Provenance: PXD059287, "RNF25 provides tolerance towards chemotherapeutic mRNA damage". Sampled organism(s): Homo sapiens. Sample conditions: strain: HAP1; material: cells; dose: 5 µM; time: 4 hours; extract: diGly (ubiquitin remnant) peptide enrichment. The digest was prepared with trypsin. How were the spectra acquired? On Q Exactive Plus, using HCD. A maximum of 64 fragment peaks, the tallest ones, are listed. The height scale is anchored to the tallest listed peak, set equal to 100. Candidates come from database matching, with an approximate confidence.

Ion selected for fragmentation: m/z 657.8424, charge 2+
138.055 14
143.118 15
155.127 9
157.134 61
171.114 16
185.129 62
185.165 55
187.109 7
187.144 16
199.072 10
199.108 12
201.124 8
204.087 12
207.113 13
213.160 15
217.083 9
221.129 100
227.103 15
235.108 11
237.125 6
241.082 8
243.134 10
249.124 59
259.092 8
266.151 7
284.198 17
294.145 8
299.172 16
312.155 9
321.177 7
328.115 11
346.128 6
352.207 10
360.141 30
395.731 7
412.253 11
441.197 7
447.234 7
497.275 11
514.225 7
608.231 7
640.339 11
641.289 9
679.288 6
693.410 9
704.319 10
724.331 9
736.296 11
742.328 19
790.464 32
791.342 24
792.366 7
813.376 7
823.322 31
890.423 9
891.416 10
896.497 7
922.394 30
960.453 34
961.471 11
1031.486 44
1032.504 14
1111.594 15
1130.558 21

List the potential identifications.
AIVAGDQNVEYK(+8) [0.99]

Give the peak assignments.
y1 (155.127), a2 (157.134), b2 (185.129), b3 (284.198), b5 (412.253), y3 (447.234), y8 (960.453), y9 (1031.486), y10 (1130.558)

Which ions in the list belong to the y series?
y1, y3, y8, y9 and y10.

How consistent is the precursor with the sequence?
The theoretical value, m/z 657.8426, yields a relative error of -0.3 ppm.

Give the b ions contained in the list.
b2, b3 and b5.

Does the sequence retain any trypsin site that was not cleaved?
No, none.